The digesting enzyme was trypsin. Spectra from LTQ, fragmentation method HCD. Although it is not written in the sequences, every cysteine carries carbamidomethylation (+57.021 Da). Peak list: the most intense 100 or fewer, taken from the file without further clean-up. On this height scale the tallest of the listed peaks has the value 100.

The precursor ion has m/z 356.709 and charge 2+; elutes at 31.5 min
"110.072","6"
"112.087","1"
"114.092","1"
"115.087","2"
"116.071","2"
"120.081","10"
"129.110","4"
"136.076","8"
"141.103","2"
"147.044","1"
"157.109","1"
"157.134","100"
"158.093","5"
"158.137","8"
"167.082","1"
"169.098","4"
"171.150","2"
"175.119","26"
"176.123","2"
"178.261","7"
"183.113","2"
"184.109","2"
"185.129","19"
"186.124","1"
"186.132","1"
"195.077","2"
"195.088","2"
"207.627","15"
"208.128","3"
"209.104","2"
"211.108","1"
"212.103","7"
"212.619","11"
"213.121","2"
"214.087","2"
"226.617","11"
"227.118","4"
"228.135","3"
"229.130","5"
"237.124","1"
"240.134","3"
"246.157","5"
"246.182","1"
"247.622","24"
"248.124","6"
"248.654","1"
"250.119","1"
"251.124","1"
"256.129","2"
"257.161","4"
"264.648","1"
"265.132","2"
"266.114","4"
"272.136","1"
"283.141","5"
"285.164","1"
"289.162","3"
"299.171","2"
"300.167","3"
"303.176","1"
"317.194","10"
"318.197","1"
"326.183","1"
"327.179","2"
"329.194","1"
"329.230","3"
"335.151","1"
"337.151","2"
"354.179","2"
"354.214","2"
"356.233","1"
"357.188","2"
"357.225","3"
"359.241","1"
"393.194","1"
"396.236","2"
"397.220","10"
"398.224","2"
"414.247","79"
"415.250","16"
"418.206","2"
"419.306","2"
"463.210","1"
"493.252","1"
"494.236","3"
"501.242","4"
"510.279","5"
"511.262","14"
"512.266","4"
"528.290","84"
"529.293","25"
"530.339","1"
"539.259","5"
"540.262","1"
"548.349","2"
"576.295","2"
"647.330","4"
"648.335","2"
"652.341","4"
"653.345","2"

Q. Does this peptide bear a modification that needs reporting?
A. Negative.

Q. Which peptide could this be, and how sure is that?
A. AINPAAR
Probability correct: 0.98

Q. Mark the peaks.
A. 175.119: y1, 246.157: y2, 317.194: y3, 414.247: y4, 207.627: y4++, 528.290: y5, 264.648: y5++, 185.129: b2, 299.171: b3, 157.109: y1-H2O, 158.093: y1-NH3, 229.130: y2-NH3, 300.167: y3-NH3, 396.236: y4-H2O, 397.220: y4-NH3, 511.262: y5-NH3, 157.134: a2, 141.103: internal-PA-CO, 169.098: internal-PA, 184.109: internal-NP-CO, 212.103: internal-NP, 228.135: internal-IN, 240.134: internal-PAA, 283.141: internal-NPA, 354.179: internal-NPAA, 112.087: Imm-R-NH3, 158.137: a2 M+1, 176.123: y1 M+1, 186.132: b2 M+1, 208.128: y4++ M+1, 318.197: y3 M+1, 398.224: y4-NH3 M+1, 415.250: y4 M+1, 512.266: y5-NH3 M+1, 529.293: y5 M+1

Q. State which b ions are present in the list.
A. b2 and b3.

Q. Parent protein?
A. Cobalamin synthesis protein, P47K family (RHE_CH03625, Q2K456), residues 180 to 186.

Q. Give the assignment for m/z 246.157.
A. The annotation at m/z 246.157 is y2, which stands for the last 2 residues (AR), charge 1+.

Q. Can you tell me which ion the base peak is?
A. The ion a2 gives the peak at m/z 157.134; it corresponds to the first 2 residues (AI), charge 1+, minus CO.